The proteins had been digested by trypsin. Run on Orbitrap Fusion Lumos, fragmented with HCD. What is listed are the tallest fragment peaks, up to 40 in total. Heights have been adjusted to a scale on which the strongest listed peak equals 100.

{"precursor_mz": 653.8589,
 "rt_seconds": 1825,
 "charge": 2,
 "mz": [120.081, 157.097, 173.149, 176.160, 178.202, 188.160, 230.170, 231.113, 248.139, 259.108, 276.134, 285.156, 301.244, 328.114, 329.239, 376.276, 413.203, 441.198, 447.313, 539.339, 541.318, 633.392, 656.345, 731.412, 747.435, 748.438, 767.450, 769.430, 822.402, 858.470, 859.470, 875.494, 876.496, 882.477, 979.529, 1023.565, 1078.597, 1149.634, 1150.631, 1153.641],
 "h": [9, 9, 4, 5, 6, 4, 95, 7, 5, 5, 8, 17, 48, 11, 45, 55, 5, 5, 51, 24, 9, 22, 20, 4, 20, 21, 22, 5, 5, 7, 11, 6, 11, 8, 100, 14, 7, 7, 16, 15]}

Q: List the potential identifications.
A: GVQFQNWAK[+229.1629] [99%]

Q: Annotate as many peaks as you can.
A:
ion	m/z
immonium F	120.08
b2+	157.10
tag ion	230.17
b3+	285.16
y1+	376.28
y2+	447.31
y3+	633.39
y4+	747.44
y5-NH3+	858.47
y5+	875.49
y7+	1150.63

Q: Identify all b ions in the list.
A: b2 and b3.

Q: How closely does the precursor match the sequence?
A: The mass error is 0.0 ppm, as the calculated m/z is 653.8589.

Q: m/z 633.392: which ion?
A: You are looking at y3+ at m/z 633.392, which corresponds to the last 3 residues (WAK), charge 1+.